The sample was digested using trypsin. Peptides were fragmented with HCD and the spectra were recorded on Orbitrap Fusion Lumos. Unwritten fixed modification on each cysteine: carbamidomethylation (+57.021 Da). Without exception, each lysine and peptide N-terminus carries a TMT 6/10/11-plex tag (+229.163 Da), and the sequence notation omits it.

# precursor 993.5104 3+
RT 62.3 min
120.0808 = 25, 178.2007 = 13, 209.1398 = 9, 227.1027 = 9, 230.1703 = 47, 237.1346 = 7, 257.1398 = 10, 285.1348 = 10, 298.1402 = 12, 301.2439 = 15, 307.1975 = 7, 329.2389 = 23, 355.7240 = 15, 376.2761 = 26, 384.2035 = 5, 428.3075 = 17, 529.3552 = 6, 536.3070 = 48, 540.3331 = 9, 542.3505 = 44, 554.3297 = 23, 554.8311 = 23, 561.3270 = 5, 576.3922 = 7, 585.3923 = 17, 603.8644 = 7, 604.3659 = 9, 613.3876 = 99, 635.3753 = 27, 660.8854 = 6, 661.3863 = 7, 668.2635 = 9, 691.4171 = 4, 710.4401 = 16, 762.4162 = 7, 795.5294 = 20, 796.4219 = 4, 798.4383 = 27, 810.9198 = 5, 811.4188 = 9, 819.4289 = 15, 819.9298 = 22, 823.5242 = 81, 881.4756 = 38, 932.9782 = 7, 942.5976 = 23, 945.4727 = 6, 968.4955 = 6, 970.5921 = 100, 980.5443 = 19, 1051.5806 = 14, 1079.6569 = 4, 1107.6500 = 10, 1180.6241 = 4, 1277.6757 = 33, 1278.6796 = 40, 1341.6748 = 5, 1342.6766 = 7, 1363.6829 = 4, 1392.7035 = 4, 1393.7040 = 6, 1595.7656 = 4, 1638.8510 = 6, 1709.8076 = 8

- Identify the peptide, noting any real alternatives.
  VVNAPIFHVNSDDPEAVM(ox)YVCK (99%)

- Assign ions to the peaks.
  imm(F) = 120.08 | internal HV-CO = 209.14 | internal PE = 227.10 | tag ion = 230.17 | internal HV = 237.13 | internal FH-CO = 257.14 | internal FH = 285.13 | internal PEA = 298.14 | a1 = 301.24 | b1 = 329.24 | y1 = 376.28 | internal FHV = 384.20 | b2 = 428.31 | y2 = 536.31 | b3 = 542.35 | b8++ = 554.33 | b8++ iso1 = 554.83 | a4 = 585.39 | b9++ = 603.86 | b9++ iso1 = 604.37 | b4 = 613.39 | y3 = 635.38 | b10++ = 660.89 | b10++ iso1 = 661.39 | b5 = 710.44 | a6 = 795.53 | y4 = 798.44 | b13-NH3++ = 810.92 | b13-NH3++ iso1 = 811.42 | b13++ = 819.43 | b13++ iso1 = 819.93 | b6 = 823.52 | y5-CH4SO = 881.48 | a7 = 942.60 | y5 = 945.47 | b7 = 970.59 | y6-CH4SO = 980.54 | y7-CH4SO = 1051.58 | a8 = 1079.66 | b8 = 1107.65 | y8-CH4SO = 1180.62 | y9-CH4SO = 1277.68 | y9-CH4SO iso1 = 1278.68 | y9 = 1341.67 | y9 iso1 = 1342.68 | y10-CH4SO = 1392.70 | y10-CH4SO iso1 = 1393.70

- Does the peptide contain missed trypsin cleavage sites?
  None present.

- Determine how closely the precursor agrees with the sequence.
  Using the theoretical m/z of 993.5101, one obtains an error of +0.3 ppm.

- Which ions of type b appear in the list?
  b1, b2, b3, b4, b5, b6, b7, b8, b9, b10 and b13.